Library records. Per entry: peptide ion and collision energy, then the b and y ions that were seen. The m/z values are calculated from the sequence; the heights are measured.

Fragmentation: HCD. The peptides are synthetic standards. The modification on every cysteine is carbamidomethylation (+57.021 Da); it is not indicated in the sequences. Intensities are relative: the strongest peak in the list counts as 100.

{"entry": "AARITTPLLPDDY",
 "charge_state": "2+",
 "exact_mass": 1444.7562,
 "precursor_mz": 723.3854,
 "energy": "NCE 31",
 "moz": [1264.69,1149.66,937.58,832.41,824.50,622.27,614.36,513.31,509.19,469.30,412.75,412.14,356.21,299.18,297.11,182.08],
 "intensity": [2,2,100,3,25,8,9,2,94,1,2,5,4,2,8,6],
 "assignment": ["b_12+","b_11+","b_9+","y_7+","b_8+","y_5+","b_6+","b_5+","y_4+","b_9++","b_8++","y_3+","b_7++","b_3+","y_2+","y_1+"]}

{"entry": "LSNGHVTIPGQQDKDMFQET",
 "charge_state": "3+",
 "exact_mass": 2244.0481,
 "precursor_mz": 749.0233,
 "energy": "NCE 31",
 "moz": [1347.67,1232.64,1104.58,1013.42,998.98,934.95,861.42,822.45,795.90,709.36,608.32,524.24,509.25,377.17,372.19,249.11,201.12,120.07],
 "intensity": [6,4,9,6,7,10,30,100,28,46,32,4,19,6,4,12,9,49],
 "assignment": ["b_13+","b_12+","b_11+","y_8+","b_18++","b_17++","b_16++","b_8+","b_15++","b_7+","b_6+","y_4+","b_5+","y_3+","b_4+","y_2+","b_2+","y_1+"]}

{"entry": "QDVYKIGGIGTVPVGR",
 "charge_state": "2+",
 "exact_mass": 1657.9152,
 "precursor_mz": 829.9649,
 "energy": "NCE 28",
 "moz": [1415.84,1316.77,1231.67,1153.71,1025.61,974.53,912.53,861.45,855.50,804.43,798.48,765.94,747.40,708.42,685.40,658.89,634.32,628.38,577.36,527.33,506.22,428.26,343.16,244.09,232.14,175.12],
 "intensity": [2,11,4,18,60,4,100,2,17,6,6,4,22,20,26,15,8,4,17,5,13,35,37,15,4,4],
 "assignment": ["y_14+","y_13+","b_12+","y_12+","y_11+","b_9+","y_10+","b_8+","y_9+","b_7+","y_8+","y_15++","b_6+","y_14++","y_7+","y_13++","b_5+","y_6+","y_12++","y_5+","b_4+","y_4+","b_3+","b_2+","y_2+","y_1+"]}

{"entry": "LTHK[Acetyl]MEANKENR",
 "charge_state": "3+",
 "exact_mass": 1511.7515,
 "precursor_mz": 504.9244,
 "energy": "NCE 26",
 "moz": [1161.57,991.46,967.47,860.42,853.42,782.39,731.38,700.34,660.34,653.34,649.82,612.81,581.29,548.28,546.30,522.30,496.23,484.24,430.71,427.22,418.20,391.70,366.19,352.20,330.67,289.16,273.65,215.14,175.12],
 "intensity": [1,4,1,4,4,8,4,33,7,3,100,4,47,3,8,6,15,3,3,3,21,3,17,7,7,12,4,14,3],
 "assignment": ["y_9+","y_8+","b_8+","y_7+","b_7+","b_6+","y_6+","y_11++","y_5+","b_5+","y_10++","b_10++","y_9++","b_9++","y_4+","b_4+","y_8++","b_8++","y_7++","b_7++","y_3+","b_6++","y_6++","b_3+","y_5++","y_2+","y_4++","b_2+","y_1+"]}

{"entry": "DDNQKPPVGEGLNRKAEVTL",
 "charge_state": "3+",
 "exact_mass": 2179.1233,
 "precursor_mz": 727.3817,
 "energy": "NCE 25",
 "moz": [974.50,924.96,918.52,894.43,860.44,854.49,824.92,790.44,741.92,698.31,643.86,601.26,550.82,473.16,398.19,345.10,332.22,233.15,231.06,132.10],
 "intensity": [8,5,2,1,2,13,2,100,5,1,1,2,5,12,3,5,1,11,4,2],
 "assignment": ["b_18++","b_17++","y_17++","b_8+","b_16++","y_16++","b_15++","y_15++","y_14++","b_6+","y_12++","b_5+","y_10++","b_4+","b_7++","b_3+","y_3+","y_2+","b_2+","y_1+"]}

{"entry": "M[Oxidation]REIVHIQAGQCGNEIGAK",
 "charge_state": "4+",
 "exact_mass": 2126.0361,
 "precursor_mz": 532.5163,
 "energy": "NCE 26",
 "moz": [870.40,848.39,805.88,782.40,748.86,720.35,688.36,645.34,640.33,631.34,580.60,576.30,547.79,517.30,512.27,480.57,448.24,427.22,424.70,391.70,388.26,384.54,365.53,341.85,316.17,275.17,218.15,147.11],
 "intensity": [11,25,9,2,12,10,58,4,100,34,12,87,43,23,34,11,2,9,16,8,24,5,1,2,1,35,4,11],
 "assignment": ["b_15++","y_8+","b_14++","b_6+","b_13++","b_12++","y_7+","b_5+","b_11++","y_6+","b_15+++","b_10++","b_9++","y_5+","b_8++","b_12+++","b_7++","b_11+++","y_8++","b_6++","y_4+","b_10+++","b_9+++","b_8+++","y_6++","y_3+","y_2+","y_1+"]}

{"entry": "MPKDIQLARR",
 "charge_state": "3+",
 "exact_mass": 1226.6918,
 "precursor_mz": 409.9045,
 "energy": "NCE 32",
 "moz": [871.51,756.48,643.40,548.83,500.31,472.22,436.26,402.26,378.75,322.20,175.12],
 "intensity": [4,3,4,100,80,1,64,4,56,3,38],
 "assignment": ["y_7+","y_6+","y_5+","y_9++","y_8++","b_4+","y_7++","y_3+","y_6++","y_5++","y_1+"]}

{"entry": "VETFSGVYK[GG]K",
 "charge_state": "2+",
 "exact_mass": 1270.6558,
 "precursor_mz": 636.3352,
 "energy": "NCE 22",
 "moz": [1043.55,942.50,795.44,720.36,708.40,586.80,564.27,552.31,522.28,389.25,330.17,229.12,147.11],
 "intensity": [99,50,100,16,54,24,15,44,60,19,43,75,11],
 "assignment": ["y_8+","y_7+","y_6+","b_7+","y_5+","y_9++","b_5+","y_3+","y_8++","y_2+","b_3+","b_2+","y_1+"]}

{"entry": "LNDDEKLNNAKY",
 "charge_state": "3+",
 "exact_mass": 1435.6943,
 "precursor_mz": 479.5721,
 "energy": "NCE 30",
 "moz": [979.52,850.48,722.38,715.33,662.31,609.30,605.29,547.78,495.26,490.26,425.74,381.21,310.18,228.13,182.08],
 "intensity": [11,15,24,9,100,28,75,23,11,33,7,10,38,33,17],
 "assignment": ["y_8+","y_7+","y_6+","b_6+","y_11++","y_5+","y_10++","y_9++","y_4+","y_8++","y_7++","y_3+","y_2+","b_2+","y_1+"]}

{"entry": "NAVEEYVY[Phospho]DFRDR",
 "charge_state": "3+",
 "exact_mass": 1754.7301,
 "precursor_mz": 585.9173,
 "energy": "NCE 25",
 "moz": [1050.44,951.37,821.35,785.83,736.30,671.78,607.26,593.32,525.72,476.19,414.20,297.16,285.16,186.09,175.12],
 "intensity": [1,2,11,100,86,22,21,1,6,2,1,4,19,22,4],
 "assignment": ["y_7+","y_6+","y_12++","y_11++","y_10++","y_9++","y_8++","y_4+","y_7++","y_6++","b_4+","y_4++","b_3+","b_2+","y_1+"]}

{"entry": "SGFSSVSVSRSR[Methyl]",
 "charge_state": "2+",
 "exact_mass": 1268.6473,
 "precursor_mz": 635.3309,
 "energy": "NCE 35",
 "moz": [994.50,978.53,891.50,705.40,591.81,563.30,489.77,379.16,353.20,292.13,276.17,189.13],
 "intensity": [17,17,29,60,45,49,29,22,14,84,24,100],
 "assignment": ["b_10+","y_9+","y_8+","y_6+","y_11++","y_10++","y_9++","b_4+","y_6++","b_3+","y_2+","y_1+"]}

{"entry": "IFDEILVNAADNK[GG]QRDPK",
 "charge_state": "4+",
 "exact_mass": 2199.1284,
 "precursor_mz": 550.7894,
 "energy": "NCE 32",
 "moz": [1185.60,1114.56,999.53,970.50,848.46,830.47,791.92,735.38,731.40,685.84,643.35,628.82,618.31,593.30,557.78,515.29,505.23,500.27,376.19,261.16,244.17,147.11],
 "intensity": [2,2,3,1,2,1,7,15,7,36,2,12,24,10,3,2,29,4,8,6,100,8],
 "assignment": ["y_9+","y_8+","y_7+","y_16++","y_14++","b_7+","y_13++","y_12++","b_6+","y_11++","y_5+","y_10++","b_5+","y_9++","y_8++","y_4+","b_4+","y_7++","b_3+","b_2+","y_2+","y_1+"]}